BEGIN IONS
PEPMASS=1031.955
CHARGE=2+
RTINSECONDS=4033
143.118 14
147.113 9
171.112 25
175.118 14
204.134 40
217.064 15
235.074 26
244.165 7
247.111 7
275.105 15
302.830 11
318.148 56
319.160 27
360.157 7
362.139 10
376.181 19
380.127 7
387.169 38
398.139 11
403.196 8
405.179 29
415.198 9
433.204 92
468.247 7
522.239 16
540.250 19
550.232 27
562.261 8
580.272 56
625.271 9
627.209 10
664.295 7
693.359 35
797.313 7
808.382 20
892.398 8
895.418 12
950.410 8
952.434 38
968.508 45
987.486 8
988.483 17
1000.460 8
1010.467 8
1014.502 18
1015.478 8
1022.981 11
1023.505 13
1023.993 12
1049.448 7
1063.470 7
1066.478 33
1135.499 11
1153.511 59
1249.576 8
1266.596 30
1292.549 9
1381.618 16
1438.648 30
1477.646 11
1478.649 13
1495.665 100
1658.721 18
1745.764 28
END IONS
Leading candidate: AVM(ox)SYGGDLSNGSDLFGGN(deam)GK
P(correct): 99%
PTMs: oxidation on M3 and deamidation on N19
Chemical formula: C86H131N23O34S
Bonds covered: 19 of 20
From protein: Keratin, type I cytoskeletal 20 (Krt20, Q9D312)
Position in protein: 58-78
Species: Mus musculus
Observed mass: 2061.895 Da
Labelled peaks: y16 (1495.665), y5 (433.204), y12 (1153.511), y6 (580.272), b3 (318.148), y2 (204.134), y10 (952.434), b4-H2O (387.169), y7 (693.359), y11 (1066.478), y13 (1266.596), y15 (1438.648), b4 (405.179), y18 (1745.764), y3 (319.160), b5-H2O (550.232), internal M(ox)S (235.074), b2 (171.112), y8 (808.382), y4 (376.181), y17 (1658.721), y14 (1381.618), internal M(ox)S-H2O (217.064), a2 (143.118), y16-NH3 (1478.649), y9 (895.418), internal M(ox)SY (398.139), y12-H2O (1135.499), y16-H2O (1477.646), y1 (147.113), b6 (625.271), b9-H2O (892.398), y13-NH3 (1249.576), y11-NH3 (1049.448), b8 (797.313), internal VM(ox) (247.111), internal M(ox)SY-H2O (380.127)

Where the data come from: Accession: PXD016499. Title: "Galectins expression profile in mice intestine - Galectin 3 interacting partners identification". The sample under study is from Mus musculus. The proteins were cleaved with trypsin. MS2 fragmentation method: HCD.